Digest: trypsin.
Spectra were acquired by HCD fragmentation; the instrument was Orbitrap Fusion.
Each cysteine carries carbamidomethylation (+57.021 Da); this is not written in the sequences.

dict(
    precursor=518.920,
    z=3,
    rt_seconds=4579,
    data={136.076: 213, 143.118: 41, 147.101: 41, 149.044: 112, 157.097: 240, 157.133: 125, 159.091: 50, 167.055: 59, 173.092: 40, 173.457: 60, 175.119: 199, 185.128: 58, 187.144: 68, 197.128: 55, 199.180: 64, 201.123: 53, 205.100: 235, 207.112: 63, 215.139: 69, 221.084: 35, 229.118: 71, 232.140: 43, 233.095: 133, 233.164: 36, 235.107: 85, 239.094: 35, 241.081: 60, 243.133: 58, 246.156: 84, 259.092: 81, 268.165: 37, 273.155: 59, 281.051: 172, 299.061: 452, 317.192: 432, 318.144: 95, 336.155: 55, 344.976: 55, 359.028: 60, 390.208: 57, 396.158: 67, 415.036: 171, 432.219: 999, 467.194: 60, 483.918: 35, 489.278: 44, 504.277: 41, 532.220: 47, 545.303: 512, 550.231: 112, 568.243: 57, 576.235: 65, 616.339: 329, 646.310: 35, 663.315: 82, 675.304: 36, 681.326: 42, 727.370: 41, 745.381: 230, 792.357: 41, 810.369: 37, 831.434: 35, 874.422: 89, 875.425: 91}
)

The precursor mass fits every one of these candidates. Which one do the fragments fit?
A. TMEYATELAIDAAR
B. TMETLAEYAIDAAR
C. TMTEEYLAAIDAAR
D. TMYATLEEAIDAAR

Candidate D.

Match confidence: very strong
Peak assignments:
* 175.119 = y1+
* 246.156 = y2+
* 317.192 = y3+
* 432.219 = y4+
* 545.303 = y5+
* 273.155 = y5++
* 616.339 = y6+
* 745.381 = y7+
* 874.422 = y8+
* 233.095 = b2+
* 396.158 = b3+
* 467.194 = b4+
* 568.243 = b5+
* 681.326 = b6+
* 810.369 = b7+
* 727.370 = y7-H2O+
* 550.231 = b5-H2O+
* 663.315 = b6-H2O+
* 792.357 = b7-H2O+
* 205.100 = a2+
* 157.133 = int(AI-CO)
* 173.092 = int(AT)
* 185.128 = int(AI)
* 187.144 = int(TL-CO)
* 197.128 = int(TL-H2O)
* 201.123 = int(ID-CO)
* 207.112 = int(YA-CO)
* 215.139 = int(TL)
* 229.118 = int(ID)
* 235.107 = int(YA)
* 241.081 = int(EE-H2O)
* 243.133 = int(LE)
* 259.092 = int(EE)
* 318.144 = int(YAT-H2O)
* 336.155 = int(YAT)
* 136.076 = imm. Y
* 875.425 = y8+ M+1